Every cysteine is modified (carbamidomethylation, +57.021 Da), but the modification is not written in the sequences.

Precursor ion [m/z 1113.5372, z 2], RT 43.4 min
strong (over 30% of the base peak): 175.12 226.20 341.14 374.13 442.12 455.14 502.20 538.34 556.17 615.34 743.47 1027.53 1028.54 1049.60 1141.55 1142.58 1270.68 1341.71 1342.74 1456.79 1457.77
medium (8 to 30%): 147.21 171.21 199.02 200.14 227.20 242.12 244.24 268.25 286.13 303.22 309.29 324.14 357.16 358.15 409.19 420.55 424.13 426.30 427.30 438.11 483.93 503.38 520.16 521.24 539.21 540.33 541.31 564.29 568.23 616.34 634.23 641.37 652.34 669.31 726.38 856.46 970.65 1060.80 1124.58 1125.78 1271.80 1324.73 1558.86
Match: TPQDNLTDAENGNIQLQAQR
Confidence in the match: 99%
Mods: none
Elemental formula: C90H148N30O36
Calculated mass: 2225.0673 Da
Share of listed intensity explained: 61%
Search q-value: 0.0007
Protein: E3 ubiquitin-protein ligase NEDD4 (NEDD4, P46934)
Observed mass: 2225.060 Da
Specificity: one end was not made by the enzyme
Explained peaks: 175.12 is y(1), 303.22 is y(2), 374.13 is y(3), 502.20 is y(4), 615.34 is y(5), 743.47 is y(6), 856.46 is y(7), 970.65 is y(8), 1027.53 is y(9), 1141.55 is y(10), 1270.68 is y(11), 1341.71 is y(12), 1456.79 is y(13), 199.02 is b(2), 442.12 is b(4), 556.17 is b(5), 669.31 is b(6), 286.13 is y(2)-NH3, 357.16 is y(3)-NH3, 726.38 is y(6)-NH3, 1124.58 is y(10)-NH3, 424.13 is b(4)-H2O, 652.34 is b(6)-NH3, 171.21 is a(2), 641.37 is a(6), 503.38 is y(4) M+1, 616.34 is y(5) M+1, 1028.54 is y(9) M+1, 1142.58 is y(10) M+1, 1271.80 is y(11) M+1, 1342.74 is y(12) M+1, 1457.77 is y(13) M+1

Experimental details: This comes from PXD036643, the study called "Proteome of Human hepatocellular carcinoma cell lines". Sampled organism(s): Homo sapiens. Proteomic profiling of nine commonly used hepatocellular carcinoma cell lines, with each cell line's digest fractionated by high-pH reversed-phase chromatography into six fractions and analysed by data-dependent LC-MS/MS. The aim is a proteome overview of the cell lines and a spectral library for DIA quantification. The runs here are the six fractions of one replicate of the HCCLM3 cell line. Sample details: run type: fraction series; strain: HCCLM3; material: cultured cells; health: hepatocellular carcinoma; medium: DMEM with 10% fetal bovine serum; extract: whole-cell lysate tryptic peptides, high-pH reversed-phase fractionated; fraction: 3. Digest: trypsin. MS instrument: Q Exactive HF | fragmentation: HCD. Fragments were measured at unit resolution, so match them within 0.5 m/z.